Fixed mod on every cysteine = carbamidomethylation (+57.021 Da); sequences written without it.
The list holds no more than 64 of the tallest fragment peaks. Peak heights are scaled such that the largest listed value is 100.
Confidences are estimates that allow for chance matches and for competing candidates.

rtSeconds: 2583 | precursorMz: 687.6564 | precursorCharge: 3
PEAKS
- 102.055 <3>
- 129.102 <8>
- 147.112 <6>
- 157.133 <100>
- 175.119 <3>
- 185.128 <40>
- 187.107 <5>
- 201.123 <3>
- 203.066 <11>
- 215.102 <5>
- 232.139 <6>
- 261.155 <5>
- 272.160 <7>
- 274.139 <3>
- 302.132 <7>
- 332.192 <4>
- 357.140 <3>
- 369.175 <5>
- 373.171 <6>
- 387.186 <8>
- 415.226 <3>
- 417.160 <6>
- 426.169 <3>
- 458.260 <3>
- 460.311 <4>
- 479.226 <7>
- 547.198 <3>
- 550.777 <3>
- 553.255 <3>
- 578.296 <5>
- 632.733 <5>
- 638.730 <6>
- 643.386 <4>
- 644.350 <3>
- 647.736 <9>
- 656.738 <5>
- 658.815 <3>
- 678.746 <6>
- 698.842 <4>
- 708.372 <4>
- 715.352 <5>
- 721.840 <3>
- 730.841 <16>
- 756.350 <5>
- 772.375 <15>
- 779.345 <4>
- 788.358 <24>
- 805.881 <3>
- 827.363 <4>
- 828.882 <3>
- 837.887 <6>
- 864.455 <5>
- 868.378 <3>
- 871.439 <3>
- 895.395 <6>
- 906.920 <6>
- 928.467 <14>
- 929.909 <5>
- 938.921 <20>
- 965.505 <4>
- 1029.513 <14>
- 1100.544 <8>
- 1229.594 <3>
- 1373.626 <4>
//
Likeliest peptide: AISDVDSGSEATGVGHVM(+15.99)ANK
Est. probability: 99%
Calculated monoisotopic mass: 2059.9480 Da | Bond coverage: 18 of 20 | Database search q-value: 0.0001 | Residues whose order the peaks leave open: A1-I2, S7-G8
Marked peaks: 147.112 y1; 261.155 y2; 332.192 y3; 479.226 y4; 578.296 y5; 715.352 y6; 772.375 y7; 871.439 y8; 928.467 y9; 1029.513 y10; 1100.544 y11; 550.777 y11 2+; 1229.594 y12; 658.815 y13 2+; 730.841 y15 2+; 788.358 y16 2+; 837.887 y17 2+; 895.395 y18 2+; 938.921 y19 2+; 185.128 b2; 272.160 b3; 387.186 b4; 129.102 y1-H2O; 415.226 y4-CH4SO; 708.372 y7-CH4SO; 698.842 y15-CH4SO 2+; 721.840 y15-H2O 2+; 779.345 y16-H2O 2+; 828.882 y17-H2O 2+; 906.920 y19-CH4SO 2+; 929.909 y19-H2O 2+; 369.175 b4-H2O; 157.133 a2; 187.107 internal-DV-CO; 201.123 internal-IS; 203.066 internal-SD; 215.102 internal-DV; 302.132 internal-SDV; 417.160 internal-SDVD; 102.055 immonium E

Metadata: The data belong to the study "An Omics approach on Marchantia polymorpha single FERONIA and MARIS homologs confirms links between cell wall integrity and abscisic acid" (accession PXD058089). organism=Marchantia polymorpha. Sample conditions: run type: fraction series; material: thallus with rhizoids; pooled conditions: Tak-1, Tak-2, Mpfer-1, Mpmri-1; extract: strong cation exchange fractionation; fraction: SCX fraction 5. Protein digestion was performed with trypsin. Instrument = Q Exactive Plus; fragmentation = HCD.